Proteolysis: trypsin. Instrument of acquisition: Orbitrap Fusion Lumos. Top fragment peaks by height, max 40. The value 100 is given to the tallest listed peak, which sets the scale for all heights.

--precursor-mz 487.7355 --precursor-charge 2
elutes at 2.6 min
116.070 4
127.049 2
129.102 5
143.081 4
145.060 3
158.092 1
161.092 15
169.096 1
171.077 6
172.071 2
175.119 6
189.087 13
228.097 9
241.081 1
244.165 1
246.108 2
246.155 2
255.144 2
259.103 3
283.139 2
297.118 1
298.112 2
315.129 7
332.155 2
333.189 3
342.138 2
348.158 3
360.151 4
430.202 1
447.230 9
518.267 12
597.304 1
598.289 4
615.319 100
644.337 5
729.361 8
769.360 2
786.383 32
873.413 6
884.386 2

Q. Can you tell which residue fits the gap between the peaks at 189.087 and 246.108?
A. The interval measures 57.021 and matches glycine (G), residue mass 57.021.

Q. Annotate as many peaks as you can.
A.
- 175.119: y1 +R
- 246.155: y2 +A
- 333.189: y3 +S
- 447.230: y4 +N
- 518.267: y5 +A
- 615.319: y6 +P
- 729.361: y7 +N
- 786.383: y8 +G
- 873.413: y9 +S
- 189.087: b2 +TS
- 246.108: b3 +G
- 360.151: b4 +N
- 158.092: y1-NH3
- 430.202: y4-NH3
- 597.304: y6-H2O
- 598.289: y6-NH3
- 769.360: y8-NH3
- 171.077: b2-H2O
- 228.097: b3-H2O
- 342.138: b4-H2O
- 161.092: a2
- 332.155: a4
- 127.049: internal SG-H2O
- 145.060: internal SG
- 169.096: internal PA
- 172.071: internal GN
- 259.103: internal SGN
- 283.139: internal NPA

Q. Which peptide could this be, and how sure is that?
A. TSGNPANSAR (confidence 99%)

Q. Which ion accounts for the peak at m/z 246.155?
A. m/z 246.155, ion y2, the last 2 residues (AR), charge 1+.